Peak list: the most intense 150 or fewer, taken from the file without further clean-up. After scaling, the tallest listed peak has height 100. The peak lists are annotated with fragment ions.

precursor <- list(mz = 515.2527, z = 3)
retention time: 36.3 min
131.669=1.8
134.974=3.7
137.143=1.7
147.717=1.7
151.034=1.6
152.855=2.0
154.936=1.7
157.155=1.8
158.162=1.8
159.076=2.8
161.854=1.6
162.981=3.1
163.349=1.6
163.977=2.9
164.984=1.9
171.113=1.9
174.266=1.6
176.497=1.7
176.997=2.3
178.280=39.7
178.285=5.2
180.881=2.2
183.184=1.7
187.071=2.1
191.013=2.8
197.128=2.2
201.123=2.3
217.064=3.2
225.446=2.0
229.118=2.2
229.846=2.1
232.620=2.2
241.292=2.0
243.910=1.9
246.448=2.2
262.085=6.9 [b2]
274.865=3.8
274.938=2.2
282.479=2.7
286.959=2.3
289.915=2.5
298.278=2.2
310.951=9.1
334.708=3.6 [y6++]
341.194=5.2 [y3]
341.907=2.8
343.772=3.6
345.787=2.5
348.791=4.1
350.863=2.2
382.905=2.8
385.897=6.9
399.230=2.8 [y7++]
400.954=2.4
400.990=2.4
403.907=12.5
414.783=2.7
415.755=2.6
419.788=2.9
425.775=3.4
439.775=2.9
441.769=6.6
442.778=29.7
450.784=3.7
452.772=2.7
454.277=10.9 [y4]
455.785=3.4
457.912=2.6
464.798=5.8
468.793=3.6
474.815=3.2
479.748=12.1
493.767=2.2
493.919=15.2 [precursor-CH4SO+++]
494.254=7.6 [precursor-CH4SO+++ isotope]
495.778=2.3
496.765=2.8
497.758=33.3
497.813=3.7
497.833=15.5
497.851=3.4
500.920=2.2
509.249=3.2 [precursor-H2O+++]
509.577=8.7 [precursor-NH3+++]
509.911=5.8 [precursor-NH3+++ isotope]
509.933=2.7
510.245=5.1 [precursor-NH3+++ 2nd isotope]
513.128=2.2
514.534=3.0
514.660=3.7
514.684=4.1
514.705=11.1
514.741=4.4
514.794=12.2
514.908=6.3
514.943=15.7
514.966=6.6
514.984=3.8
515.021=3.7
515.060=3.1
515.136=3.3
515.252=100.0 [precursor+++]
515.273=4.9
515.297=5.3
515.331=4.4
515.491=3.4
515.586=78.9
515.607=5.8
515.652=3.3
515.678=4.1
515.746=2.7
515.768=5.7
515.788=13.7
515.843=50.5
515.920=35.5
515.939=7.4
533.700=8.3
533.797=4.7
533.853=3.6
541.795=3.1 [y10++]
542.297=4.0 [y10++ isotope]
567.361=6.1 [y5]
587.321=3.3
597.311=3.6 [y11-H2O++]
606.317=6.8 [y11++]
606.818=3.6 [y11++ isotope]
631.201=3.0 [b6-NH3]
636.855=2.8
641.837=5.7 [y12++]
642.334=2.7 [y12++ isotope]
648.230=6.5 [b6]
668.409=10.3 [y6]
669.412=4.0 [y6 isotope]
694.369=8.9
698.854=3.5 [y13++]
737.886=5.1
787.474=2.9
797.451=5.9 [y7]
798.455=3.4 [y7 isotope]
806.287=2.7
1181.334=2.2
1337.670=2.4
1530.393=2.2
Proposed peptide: M(+15.99)NAEGEVETILGHK
Match confidence: 99%
Modifications: oxidation on M1
Molecular formula: C64H106N18O24S
Calculated monoisotopic mass: 1542.7348 Da
Share of listed intensity explained: 26%
Bonds covered: 10 of 13

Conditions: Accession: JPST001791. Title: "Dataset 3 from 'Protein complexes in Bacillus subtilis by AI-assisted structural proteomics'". This one is from Bacillus subtilis subsp. subtilis str. 168. Recorded for this sample: strain: 168; material: cells, soluble proteome; treatment: in-cell crosslinking with DSSO; extract: crosslinked peptides enriched by cation exchange and size exclusion chromatography. The enzyme used for digestion was trypsin. For these measurements the instrument was Orbitrap Fusion Lumos.